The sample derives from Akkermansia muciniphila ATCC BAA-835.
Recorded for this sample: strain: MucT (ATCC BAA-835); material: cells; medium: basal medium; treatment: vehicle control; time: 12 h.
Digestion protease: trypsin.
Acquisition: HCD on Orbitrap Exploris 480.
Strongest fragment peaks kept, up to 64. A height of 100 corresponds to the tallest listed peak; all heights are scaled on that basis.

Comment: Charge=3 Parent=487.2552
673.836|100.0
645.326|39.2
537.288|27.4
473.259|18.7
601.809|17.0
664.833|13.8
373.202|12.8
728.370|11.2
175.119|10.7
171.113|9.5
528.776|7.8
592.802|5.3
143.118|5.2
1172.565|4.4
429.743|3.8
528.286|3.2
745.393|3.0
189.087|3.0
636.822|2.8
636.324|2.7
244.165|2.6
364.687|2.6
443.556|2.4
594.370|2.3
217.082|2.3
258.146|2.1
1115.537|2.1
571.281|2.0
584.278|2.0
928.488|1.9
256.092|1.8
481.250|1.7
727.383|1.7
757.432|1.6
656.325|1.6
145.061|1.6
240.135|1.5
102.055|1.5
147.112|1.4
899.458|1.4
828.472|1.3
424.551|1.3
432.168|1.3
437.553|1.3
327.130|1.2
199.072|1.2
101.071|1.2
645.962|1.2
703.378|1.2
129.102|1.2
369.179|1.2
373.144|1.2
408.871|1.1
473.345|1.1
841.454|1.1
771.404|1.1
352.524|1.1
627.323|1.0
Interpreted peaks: imm(Q) (101.071), imm(E) (102.055), a(2) (143.118), internal-GS (145.061), b(2) (171.113), y(1) (175.119), internal-SE-CO (189.087), internal-SE-H2O (199.072), internal-SE (217.082), b(3)-H2O (240.135), b(3) (258.146), y(6)-NH3 2+ (364.687), b(4)-H2O (369.179), y(6) 2+ (373.202), y(7) 2+ (429.743), y(8) 2+ (473.259), parent-H2O 3+ (481.250), y(9)-H2O 2+ (528.286), y(9)-NH3 2+ (528.776), y(9) 2+ (537.288), internal-PTRTD (571.281), y(10)-H2O 2+ (592.802), y(10) 2+ (601.809), y(11)-H2O 2+ (636.324), y(11)-H2O 2+ isotope (636.822), y(11) 2+ (645.326), y(12)-H2O 2+ (664.833), y(12) 2+ (673.836), y(6)-H2O (727.383), y(6)-NH3 (728.370), y(6) (745.393), y(7)-NH3 (841.454), y(8)-NH3 (928.488)
Match: LGSEQSIPTRTDR
Reliability: 0.99
Also possible: -
Elemental formula: C59H102N20O23
Calculated mass: 1458.7427 Da
Precursor mass error: +0.8 ppm
Explained intensity: 89%
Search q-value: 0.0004
Species: Akkermansia muciniphila
Precursor neutral mass: 1458.744 Da